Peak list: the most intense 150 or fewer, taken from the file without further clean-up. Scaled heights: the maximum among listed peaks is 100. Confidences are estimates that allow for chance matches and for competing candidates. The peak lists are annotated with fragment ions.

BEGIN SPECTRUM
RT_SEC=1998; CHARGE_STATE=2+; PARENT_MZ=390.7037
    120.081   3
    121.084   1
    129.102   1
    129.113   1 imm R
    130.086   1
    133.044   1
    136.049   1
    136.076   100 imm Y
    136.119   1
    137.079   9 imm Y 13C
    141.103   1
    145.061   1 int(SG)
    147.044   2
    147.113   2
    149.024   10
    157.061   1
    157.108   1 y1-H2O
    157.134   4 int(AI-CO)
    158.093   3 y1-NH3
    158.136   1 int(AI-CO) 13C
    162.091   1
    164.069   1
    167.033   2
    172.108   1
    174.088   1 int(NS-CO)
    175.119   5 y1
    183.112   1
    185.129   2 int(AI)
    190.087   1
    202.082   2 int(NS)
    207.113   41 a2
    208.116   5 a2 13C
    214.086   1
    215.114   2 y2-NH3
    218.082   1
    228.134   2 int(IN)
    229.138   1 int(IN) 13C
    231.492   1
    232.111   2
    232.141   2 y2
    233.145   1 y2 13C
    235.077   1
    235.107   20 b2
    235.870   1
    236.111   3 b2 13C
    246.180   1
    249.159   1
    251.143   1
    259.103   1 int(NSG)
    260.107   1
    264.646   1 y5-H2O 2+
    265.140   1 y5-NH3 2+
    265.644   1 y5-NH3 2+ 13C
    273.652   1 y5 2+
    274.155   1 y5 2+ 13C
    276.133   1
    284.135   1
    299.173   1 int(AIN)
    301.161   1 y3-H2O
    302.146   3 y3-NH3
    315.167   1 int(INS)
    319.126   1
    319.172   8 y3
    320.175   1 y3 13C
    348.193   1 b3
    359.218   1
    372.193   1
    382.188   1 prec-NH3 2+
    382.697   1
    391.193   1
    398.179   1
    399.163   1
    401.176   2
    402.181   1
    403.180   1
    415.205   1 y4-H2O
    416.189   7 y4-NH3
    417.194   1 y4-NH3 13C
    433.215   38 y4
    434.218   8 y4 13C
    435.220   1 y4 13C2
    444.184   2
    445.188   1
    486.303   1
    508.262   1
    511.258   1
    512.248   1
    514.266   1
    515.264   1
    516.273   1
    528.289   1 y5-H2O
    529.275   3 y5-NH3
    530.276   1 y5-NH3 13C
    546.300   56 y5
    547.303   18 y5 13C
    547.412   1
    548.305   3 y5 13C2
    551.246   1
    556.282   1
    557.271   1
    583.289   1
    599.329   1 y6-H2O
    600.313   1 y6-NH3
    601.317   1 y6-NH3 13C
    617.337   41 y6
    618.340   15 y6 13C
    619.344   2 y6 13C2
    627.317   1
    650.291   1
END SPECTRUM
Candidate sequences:
1. YAINSGR [99%]
Modified residues: none
Formula: C33H53N11O11
Theoretical neutral mass: 779.3926 Da
Bond coverage: 6 of 6
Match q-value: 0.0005
Organism: Aspergillus oryzae
Termini: one end was not made by the enzyme

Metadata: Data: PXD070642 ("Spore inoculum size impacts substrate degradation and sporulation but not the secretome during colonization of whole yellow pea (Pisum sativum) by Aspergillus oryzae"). Organisms in this study: Lathyrus oleraceus and Aspergillus oryzae RIB40. Sample details: material: aqueous extract of colonized pea; time: 7 days; medium: whole yellow pea (solid-state fermentation). The sample was digested using trypsin. Note that the instrument was Orbitrap Exploris 480.